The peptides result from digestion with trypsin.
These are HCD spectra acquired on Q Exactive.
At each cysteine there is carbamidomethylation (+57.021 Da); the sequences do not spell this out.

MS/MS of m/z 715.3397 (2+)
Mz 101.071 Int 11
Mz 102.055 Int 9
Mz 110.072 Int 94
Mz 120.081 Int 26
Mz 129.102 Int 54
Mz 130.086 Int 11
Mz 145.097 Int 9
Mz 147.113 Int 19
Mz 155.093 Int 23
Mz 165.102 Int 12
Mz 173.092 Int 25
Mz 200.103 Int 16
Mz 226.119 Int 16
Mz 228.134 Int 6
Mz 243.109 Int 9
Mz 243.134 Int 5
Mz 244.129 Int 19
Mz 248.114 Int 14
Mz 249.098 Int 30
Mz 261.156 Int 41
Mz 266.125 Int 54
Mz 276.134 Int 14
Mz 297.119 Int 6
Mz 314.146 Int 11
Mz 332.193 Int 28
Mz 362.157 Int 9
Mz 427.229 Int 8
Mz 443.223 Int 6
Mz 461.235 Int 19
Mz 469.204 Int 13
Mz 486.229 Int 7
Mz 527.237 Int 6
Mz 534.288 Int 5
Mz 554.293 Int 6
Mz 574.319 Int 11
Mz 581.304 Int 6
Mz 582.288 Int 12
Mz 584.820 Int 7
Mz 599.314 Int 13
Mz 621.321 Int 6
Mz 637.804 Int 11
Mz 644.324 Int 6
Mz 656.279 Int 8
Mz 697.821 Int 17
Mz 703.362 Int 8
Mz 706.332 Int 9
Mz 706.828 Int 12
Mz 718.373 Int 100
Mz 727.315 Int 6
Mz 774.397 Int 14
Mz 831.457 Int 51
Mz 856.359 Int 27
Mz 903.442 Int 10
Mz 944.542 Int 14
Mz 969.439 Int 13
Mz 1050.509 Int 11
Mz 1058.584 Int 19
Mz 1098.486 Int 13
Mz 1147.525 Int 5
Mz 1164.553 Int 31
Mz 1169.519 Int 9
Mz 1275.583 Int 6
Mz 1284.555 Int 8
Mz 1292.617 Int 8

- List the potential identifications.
  1. HQNFEAELEANK, probability 0.99

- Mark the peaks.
  imm Q: 101.071
imm E: 102.055
imm H: 110.072
imm F: 120.081
y1-H2O: 129.102
y1-NH3: 130.086
y1: 147.113
internal QN: 243.109
internal EL: 243.134
y2-NH3: 244.129
b2-H2O: 248.114
b2-NH3: 249.098
y2: 261.156
b2: 266.125
y3: 332.193
b3-H2O: 362.157
y4-H2O: 443.223
y4: 461.235
b4: 527.237
y5: 574.319
y11-H2O²⁺: 637.804
b5: 656.279
y6: 703.362
p-H2O²⁺: 706.332
p-NH3²⁺: 706.828
b6: 727.315
y7: 774.397
b7: 856.359
y8: 903.442
b8: 969.439
y9: 1050.509
b9: 1098.486
y10-NH3: 1147.525
y10: 1164.553
b10: 1169.519
y11-NH3: 1275.583
y11: 1292.617

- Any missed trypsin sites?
  It has none.

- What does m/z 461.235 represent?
  The annotation at m/z 461.235 is y4, which stands for the last 4 residues (EANK), charge 1+.